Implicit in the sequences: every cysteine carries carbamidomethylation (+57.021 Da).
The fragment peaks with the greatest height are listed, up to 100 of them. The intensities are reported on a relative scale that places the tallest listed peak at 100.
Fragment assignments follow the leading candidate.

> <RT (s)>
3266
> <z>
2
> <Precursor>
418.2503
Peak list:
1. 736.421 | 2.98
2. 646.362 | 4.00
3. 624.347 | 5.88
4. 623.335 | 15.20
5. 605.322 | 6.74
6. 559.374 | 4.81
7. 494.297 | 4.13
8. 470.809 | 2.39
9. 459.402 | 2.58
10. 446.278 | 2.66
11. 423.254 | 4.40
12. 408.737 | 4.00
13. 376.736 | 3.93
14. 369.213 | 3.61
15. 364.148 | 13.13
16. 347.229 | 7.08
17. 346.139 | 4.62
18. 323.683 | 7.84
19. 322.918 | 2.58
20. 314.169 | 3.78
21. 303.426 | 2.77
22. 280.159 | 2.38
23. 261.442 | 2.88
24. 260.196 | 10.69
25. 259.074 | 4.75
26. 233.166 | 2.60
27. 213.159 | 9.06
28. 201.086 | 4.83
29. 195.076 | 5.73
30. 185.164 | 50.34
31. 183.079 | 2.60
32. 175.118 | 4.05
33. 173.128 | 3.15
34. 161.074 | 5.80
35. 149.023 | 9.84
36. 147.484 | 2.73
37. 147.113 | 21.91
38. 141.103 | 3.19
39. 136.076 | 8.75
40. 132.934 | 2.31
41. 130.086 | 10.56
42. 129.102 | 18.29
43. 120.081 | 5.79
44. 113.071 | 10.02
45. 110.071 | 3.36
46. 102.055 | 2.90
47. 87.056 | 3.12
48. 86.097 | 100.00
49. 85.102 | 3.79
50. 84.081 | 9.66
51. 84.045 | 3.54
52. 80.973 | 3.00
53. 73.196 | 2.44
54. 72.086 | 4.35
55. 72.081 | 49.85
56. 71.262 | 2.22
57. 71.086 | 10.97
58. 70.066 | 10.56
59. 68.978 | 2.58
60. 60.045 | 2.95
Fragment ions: 147.113 -> y1 +K, 260.196 -> y2 +I, 423.254 -> y3 +Y, 494.297 -> y4 +A, 623.335 -> y5 +E, 736.421 -> y6 +I, 213.159 -> b2 +VI, 129.102 -> y1-H2O, 130.086 -> y1-NH3, 605.322 -> y5-H2O, 185.164 -> a2, 201.086 -> EA internal, 314.169 -> IEA internal, 346.139 -> EAY-H2O internal, 364.148 -> EAY internal, 72.081 -> V immonium, 84.045 -> E-H2O immonium, 84.081 -> K-NH3 immonium, 86.097 -> L/I immonium, 102.055 -> E immonium, 136.076 -> Y immonium
Match: VIEAYIK
Confidence in the match: 99%
Competing matches: none close
Elemental formula: C40H66N8O11
Error: +1.1 ppm
Bonds covered: 6 of 6
Order taken from the database: none

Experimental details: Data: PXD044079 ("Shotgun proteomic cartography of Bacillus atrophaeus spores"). The sample under study is from Bacillus atrophaeus ATCC 9372. Sample conditions: strain: ATCC 9372; material: spores; extract: SDS-PAGE single band, trypsin digest. The proteins had been digested by trypsin. Instrument of acquisition: Q Exactive HF.